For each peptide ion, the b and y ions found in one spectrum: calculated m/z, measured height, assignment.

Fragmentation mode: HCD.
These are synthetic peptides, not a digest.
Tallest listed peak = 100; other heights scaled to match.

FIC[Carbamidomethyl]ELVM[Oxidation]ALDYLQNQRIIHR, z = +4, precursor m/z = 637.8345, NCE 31
175.1190 7 y1
261.1598 5 b2
421.1904 2 b3
468.7780 4 y7^2+
532.8073 11 y8^2+
550.2330 8 b4
589.3492 13 y9^2+
596.3176 4 y14^3+
629.3403 5 y15^3+
663.3171 11 b5
670.8809 39 y10^2+
728.3944 100 y11^2+
762.3855 14 b6
763.3928 9 y18^3+
784.9364 28 y12^2+
820.4550 37 y13^2+
893.9727 15 y14^2+
909.4209 4 b7
943.5069 4 y15^2+
980.4580 9 b8

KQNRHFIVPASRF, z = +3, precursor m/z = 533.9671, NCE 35
166.0863 2 y1
257.1608 1 b2
264.1561 1 b4^2+
289.1583 20 y5^2+
322.1874 1 y2
332.6855 8 b5^2+
338.6925 1 y6^2+
371.2037 1 b3
406.2197 44 b6^2+
409.2194 4 y3
462.7617 37 b7^2+
480.2565 10 y4
512.2960 15 b8^2+
527.3049 3 b4
537.2982 1 y9^2+
560.8223 1 b9^2+
577.3093 100 y5
596.3409 1 b10^2+
615.3488 1 y10^2+
639.8569 1 b11^2+
664.3638 6 b5
672.3702 9 y11^2+
676.3777 23 y6
736.3995 14 y12^2+
789.4617 12 y7
811.4322 4 b6
924.5162 2 b7
936.5302 3 y8
1023.5847 2 b8
1073.5891 1 y9

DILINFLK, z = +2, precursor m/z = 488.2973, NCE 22
147.1128 3 y1
229.1183 55 b2
260.1969 1 y2
317.6998 1 y5^2+
342.2024 15 b3
374.2418 13 y6^2+
407.2653 2 y3
430.7838 1 y7^2+
455.2864 2 b4
521.3082 15 y4
569.3293 1 b5
634.3923 37 y5
716.3978 1 b6
747.4763 100 y6
829.4818 1 b7

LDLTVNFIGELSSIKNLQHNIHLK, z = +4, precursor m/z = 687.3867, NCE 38
147.1128 19 y1
229.1183 100 b2
260.1969 21 y2
342.2024 15 b3
397.2558 52 y3
443.2500 18 b4
510.3398 12 y4
548.9896 3 y14^3+
611.0110 3 y16^3+
622.8647 17 y10^2+
624.3828 21 y5
656.3614 5 b6
722.9228 9 y12^2+
761.4417 28 y6
766.4388 29 y13^2+
803.4298 7 b7
822.9808 23 y14^2+
887.5021 9 y15^2+
889.5002 11 y7
916.0129 83 y16^2+
916.5139 64 b8
972.5549 31 y17^2+
973.5353 18 b9
1002.5844 10 y8
1046.0891 12 y18^2+
1103.1106 16 y19^2+
1116.6272 29 y9
1152.6448 5 y20^2+
1244.7222 16 y10
1357.8063 4 y11
1444.8383 6 y12
1531.8704 5 y13

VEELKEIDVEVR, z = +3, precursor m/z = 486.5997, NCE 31
175.1190 29 y1
229.1183 68 b2
251.6528 5 y4^2+
274.1874 49 y2
358.1609 14 b3
403.2299 38 y3
478.7504 5 b8^2+
494.2771 49 y8^2+
502.2984 50 y4
550.8192 29 y9^2+
599.3399 8 b5
615.3405 51 y10^2+
617.3253 67 y5
679.8618 100 y11^2+
728.3825 24 b6
730.4094 63 y6
841.4666 6 b7
859.4520 68 y7
956.4935 10 b8
987.5469 16 y8

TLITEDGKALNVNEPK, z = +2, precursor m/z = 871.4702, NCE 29
147.1128 19 y1
215.1390 100 b2
244.1656 85 y2
328.2231 21 b3
373.2082 25 y3
429.2708 13 b4
487.2511 17 y4
558.3134 5 b5
586.3195 7 y5
592.8171 7 y11^2+
657.3384 4 y12^2+
673.3403 6 b6
700.3624 19 y6
707.8622 44 y13^2+
764.4043 44 y14^2+
813.4465 19 y7
884.4836 37 y8
929.4938 10 b9
1012.5786 8 y9
1069.6000 26 y10
1156.6208 5 b11
1184.6270 30 y11
1255.6892 6 b12
1313.6696 15 y12
1369.7322 21 b13
1414.7173 39 y13
1498.7748 15 b14
1527.8013 7 y14

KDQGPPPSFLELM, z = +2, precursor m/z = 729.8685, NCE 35
150.0583 77 y1
244.1292 7 b2
263.1424 100 y2
312.1610 5 b6^2+
360.6874 2 b7^2+
372.1878 9 b3
392.1850 4 y3
404.2034 4 b8^2+
429.2092 11 b4
477.7376 16 b9^2+
526.2620 20 b5
534.2797 19 b10^2+
598.8010 14 b11^2+
623.3148 11 b6
655.3430 5 b12^2+
720.3675 4 b7
807.3995 25 b8
836.4222 4 y7
933.4750 8 y8
954.4680 68 b9
1030.5278 4 y9
1067.5520 31 b10
1196.5946 57 b11
1309.6787 3 b12

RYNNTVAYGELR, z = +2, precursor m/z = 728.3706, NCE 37
175.1190 70 y1
288.2030 100 y2
320.1717 5 b2
474.2671 4 y4
520.2514 3 b9^2+
548.2576 5 b4
637.3304 8 y5
641.3148 3 b11^2+
649.3052 9 b5
708.3675 18 y6
748.3737 13 b6
807.4359 9 y7
819.4108 24 b7
908.4836 9 y8
982.4741 8 b8
1039.4956 14 b9
1136.5695 12 y10
1168.5382 44 b10
1281.6222 8 b11
1299.6328 22 y11

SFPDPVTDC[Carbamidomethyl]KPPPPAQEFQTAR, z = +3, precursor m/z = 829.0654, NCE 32
175.1190 4 y1
235.1077 12 b2
475.2623 2 y4
524.2645 3 y9^2+
572.7909 31 y10^2+
621.3173 25 y11^2+
622.3307 4 y5
669.8437 62 y12^2+
751.3734 14 y6
813.9065 8 y14^2+
871.4200 8 y15^2+
879.4319 8 y7
921.9438 31 y16^2+
950.4690 11 y8
971.4780 7 y17^2+
1020.0044 33 y18^2+
1047.5217 33 y9
1077.5178 3 y19^2+
1126.0442 11 y20^2+
1144.5746 26 y10
1241.6273 26 y11
1338.6801 100 y12

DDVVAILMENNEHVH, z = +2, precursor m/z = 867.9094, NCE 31
156.0768 21 y1
231.0612 17 b2
255.1452 8 y2
330.1296 100 b3
392.2041 18 y3
429.1980 55 b4
500.2351 87 b5
505.2114 2 y8^2+
521.2466 5 y4
561.7535 5 y9^2+
613.3192 28 b6
618.2955 3 y10^2+
635.2896 8 y5
653.8141 5 y11^2+
703.3483 2 y12^2+
726.4033 7 b7
749.3325 20 y6
878.3751 28 y7
1009.4156 61 y8
1122.4996 72 y9
1235.5837 34 y10
1306.6208 34 y11
1405.6892 6 y12